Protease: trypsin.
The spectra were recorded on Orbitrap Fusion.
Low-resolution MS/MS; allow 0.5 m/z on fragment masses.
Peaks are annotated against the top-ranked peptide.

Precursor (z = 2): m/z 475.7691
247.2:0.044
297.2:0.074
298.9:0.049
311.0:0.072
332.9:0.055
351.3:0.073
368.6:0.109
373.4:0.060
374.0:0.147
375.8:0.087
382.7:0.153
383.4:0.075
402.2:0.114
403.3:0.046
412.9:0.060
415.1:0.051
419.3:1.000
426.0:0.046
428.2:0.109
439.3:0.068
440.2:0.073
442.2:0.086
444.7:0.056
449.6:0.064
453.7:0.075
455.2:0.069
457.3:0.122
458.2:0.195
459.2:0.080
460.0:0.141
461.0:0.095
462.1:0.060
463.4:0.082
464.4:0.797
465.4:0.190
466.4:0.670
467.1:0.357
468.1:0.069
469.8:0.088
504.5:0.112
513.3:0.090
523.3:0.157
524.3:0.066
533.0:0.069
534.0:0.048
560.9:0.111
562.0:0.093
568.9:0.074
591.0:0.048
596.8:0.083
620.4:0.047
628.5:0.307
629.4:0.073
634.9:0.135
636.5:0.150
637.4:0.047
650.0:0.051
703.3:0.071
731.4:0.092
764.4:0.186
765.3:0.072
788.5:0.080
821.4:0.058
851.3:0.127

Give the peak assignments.
297.2 -> b3-H2O+ | 382.7 -> y7++ | 428.2 -> b4+ | 466.4 -> precursor-H2O++ | 523.3 -> y5+ | 524.3 -> y5+ M+1 | 636.5 -> y6+ | 637.4 -> y6+ M+1 | 764.4 -> y7+ | 765.3 -> y7+ M+1

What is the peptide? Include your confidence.
VSQIFASAK - confident, 99%

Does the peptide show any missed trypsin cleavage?
There are none.

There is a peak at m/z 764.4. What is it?
You are looking at y7+ at m/z 764.4, which corresponds to the last 7 residues (QIFASAK), charge 1+.

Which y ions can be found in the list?
y5, y6 and y7.